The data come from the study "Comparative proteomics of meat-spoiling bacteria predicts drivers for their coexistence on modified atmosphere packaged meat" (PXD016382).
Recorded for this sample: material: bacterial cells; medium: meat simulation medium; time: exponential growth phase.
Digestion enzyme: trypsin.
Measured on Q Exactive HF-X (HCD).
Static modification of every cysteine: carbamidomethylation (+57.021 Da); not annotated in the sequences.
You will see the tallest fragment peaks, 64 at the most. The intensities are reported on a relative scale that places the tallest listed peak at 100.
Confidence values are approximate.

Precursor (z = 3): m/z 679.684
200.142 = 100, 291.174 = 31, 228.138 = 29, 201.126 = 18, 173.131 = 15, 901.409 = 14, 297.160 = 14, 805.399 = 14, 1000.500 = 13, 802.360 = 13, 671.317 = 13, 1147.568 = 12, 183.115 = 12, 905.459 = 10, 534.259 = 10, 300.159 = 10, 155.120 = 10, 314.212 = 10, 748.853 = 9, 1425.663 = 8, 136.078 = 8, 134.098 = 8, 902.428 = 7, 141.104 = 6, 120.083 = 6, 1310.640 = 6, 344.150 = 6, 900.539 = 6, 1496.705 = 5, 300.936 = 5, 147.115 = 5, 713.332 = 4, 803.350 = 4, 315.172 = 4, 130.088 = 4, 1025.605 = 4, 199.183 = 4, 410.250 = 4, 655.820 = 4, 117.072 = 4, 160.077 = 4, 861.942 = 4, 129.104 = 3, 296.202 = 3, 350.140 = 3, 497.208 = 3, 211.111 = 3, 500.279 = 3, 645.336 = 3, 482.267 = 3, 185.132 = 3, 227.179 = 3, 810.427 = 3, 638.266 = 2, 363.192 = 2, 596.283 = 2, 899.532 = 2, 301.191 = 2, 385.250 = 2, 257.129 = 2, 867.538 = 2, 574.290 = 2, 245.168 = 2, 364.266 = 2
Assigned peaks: 200.142 a2 | 228.138 b2 | 201.126 int(IS) | 173.131 int(IS-CO) | 297.160 b3-H2O | 805.399 y14++ | 1000.500 y9 | 802.360 y7 | 671.317 y6 | 1147.568 y10 | 183.115 int(IS-H2O) | 905.459 y16++ | 534.259 y5 | 300.159 int(LAD) | 314.212 int(ISI) | 748.853 y13++ | 1425.663 y12 | 136.078 Y immonium | 120.083 F immonium | 1310.640 y11 | 1496.705 y13 | 147.115 y1 | 713.332 y12++ | 315.172 b3 | 130.088 y1-NH3 | 199.183 int(IL-CO) | 410.250 b4-H2O | 655.820 y11++ | 861.942 y15++ | 129.104 y1-H2O | 296.202 int(ISI-H2O) | 350.140 int(ADY) | 497.208 int(ADYF) | 211.111 b2-NH3 | 185.132 int(LA) | 227.179 int(IL) | 363.192 y3 | 385.250 int(SILA) | 574.290 y10++
Plausible peptides:
1. NISILADYFVVMHGNSEK, 99%
Formula: C91H141N23O28S | Matched intensity: 74% | Cleavages seen: 13 of 17 | Protein: Ribosomal silencing factor RsfS (rsfS, A0A4R9CG35) | Residues: 41-58